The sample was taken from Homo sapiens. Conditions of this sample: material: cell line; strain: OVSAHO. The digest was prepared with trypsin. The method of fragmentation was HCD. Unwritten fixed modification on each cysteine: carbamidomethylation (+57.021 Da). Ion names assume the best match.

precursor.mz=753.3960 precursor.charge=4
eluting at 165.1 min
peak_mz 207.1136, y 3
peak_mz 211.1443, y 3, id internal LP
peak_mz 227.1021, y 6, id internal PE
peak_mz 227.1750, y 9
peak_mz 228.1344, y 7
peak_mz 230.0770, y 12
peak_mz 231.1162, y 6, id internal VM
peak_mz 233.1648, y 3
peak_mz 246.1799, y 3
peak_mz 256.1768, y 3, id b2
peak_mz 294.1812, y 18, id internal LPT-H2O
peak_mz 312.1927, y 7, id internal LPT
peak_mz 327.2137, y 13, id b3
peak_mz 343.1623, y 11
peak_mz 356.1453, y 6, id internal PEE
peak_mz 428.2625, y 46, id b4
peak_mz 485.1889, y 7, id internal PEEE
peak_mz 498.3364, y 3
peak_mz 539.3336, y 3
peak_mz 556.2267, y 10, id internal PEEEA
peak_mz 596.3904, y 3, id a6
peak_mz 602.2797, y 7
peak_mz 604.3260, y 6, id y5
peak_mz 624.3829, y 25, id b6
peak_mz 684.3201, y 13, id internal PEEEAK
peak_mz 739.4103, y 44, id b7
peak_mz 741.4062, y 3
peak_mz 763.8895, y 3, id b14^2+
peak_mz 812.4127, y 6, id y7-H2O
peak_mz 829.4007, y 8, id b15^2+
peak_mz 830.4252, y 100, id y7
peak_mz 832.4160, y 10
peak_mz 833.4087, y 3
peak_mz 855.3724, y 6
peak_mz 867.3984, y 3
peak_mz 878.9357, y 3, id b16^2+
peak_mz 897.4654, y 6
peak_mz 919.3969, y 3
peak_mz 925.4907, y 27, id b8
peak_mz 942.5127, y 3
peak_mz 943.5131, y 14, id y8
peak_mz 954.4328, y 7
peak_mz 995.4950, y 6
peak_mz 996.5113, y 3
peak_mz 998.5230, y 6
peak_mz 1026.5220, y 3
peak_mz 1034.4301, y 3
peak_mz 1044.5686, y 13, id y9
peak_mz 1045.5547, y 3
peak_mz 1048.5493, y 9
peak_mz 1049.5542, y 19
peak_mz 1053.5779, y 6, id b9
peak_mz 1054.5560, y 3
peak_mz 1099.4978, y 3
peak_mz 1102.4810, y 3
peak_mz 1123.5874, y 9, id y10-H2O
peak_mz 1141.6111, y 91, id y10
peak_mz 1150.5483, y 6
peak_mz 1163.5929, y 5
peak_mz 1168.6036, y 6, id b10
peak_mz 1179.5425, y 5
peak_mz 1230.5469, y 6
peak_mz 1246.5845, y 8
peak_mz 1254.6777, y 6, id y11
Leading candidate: RVATPVDWKDGDSVMVLPTIPEEEAKK (99%)
Theoretical neutral mass: 3009.5481 Da
Precursor error: +2.2 ppm
Protein's organism: Homo sapiens
Stretches of unproven order: R1-V2, P5-V6, G11-V14, P21-E22, E23-K27